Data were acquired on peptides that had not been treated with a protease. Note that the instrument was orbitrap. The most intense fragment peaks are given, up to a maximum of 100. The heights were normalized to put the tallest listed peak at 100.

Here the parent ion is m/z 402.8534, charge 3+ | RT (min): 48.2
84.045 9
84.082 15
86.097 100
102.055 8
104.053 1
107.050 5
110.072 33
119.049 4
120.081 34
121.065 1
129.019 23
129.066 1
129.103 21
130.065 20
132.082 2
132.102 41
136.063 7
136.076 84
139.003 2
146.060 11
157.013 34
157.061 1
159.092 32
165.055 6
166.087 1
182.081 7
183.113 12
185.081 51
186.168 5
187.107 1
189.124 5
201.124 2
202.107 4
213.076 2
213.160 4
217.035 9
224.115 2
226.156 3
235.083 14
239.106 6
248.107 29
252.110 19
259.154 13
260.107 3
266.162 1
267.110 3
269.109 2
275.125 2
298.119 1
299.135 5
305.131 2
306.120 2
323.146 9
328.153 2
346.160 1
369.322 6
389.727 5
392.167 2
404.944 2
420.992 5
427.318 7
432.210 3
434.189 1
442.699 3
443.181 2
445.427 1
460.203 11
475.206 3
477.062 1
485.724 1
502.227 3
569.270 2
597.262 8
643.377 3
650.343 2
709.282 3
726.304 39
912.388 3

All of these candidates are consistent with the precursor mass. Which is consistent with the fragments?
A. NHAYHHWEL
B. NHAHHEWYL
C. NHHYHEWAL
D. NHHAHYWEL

Answer: B (NHAHHEWYL). The matched b and y ions number 4 for A, 9 for B, 2 for C and 5 for D.

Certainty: 0.99
Assignments: [(132.102, "y1"), (442.699, "y6 2+"), (252.110, "b2"), (323.146, "b3"), (460.203, "b4"), (597.262, "b5"), (299.135, "b5 2+"), (726.304, "b6"), (912.388, "b7"), (235.083, "b2-NH3"), (305.131, "b3-H2O"), (306.120, "b3-NH3"), (443.181, "b4-NH3"), (709.282, "b6-NH3"), (224.115, "a2"), (432.210, "a4"), (569.270, "a5"), (267.110, "internal-HE"), (275.125, "internal-HH"), (346.160, "internal-HAH"), (475.206, "internal-AHHE"), (84.045, "immonium E-H2O"), (86.097, "immonium L/I"), (102.055, "immonium E"), (110.072, "immonium H"), (136.076, "immonium Y"), (159.092, "immonium W")]